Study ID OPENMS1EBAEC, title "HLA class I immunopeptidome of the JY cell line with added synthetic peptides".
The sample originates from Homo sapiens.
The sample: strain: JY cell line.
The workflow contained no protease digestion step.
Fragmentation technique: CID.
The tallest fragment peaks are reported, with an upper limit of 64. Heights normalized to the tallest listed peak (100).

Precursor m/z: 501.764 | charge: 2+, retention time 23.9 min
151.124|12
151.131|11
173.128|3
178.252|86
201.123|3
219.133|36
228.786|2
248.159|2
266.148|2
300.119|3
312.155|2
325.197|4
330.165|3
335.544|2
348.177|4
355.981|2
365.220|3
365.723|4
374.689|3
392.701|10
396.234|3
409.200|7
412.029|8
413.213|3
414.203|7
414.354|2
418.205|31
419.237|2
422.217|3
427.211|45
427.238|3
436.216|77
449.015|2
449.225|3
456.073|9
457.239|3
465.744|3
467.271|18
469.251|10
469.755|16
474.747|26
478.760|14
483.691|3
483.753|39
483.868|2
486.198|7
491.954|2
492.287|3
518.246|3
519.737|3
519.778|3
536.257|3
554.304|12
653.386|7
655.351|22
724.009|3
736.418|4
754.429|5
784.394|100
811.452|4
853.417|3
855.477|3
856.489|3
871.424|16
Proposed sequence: APRAASTESL
ID confidence: 99%
Mods: none; Intensity explained: 50%; Order not fixed by the main ion series: A1-R3
Peaks accounted for: 201.123 y2-H2O, 219.133 y2, 325.197 b3, 330.165 y3-H2O, 348.177 y3, 392.701 b8++, 396.234 b4, 409.200 y8-NH3++, 427.211 b9-H2O++, 436.216 b9++, 449.225 y4, 457.239 y9-H2O++, 467.271 b5, 518.246 y5-H2O, 536.257 y5, 554.304 b6, 655.351 b7, 784.394 b8, 853.417 b9-H2O, 871.424 b9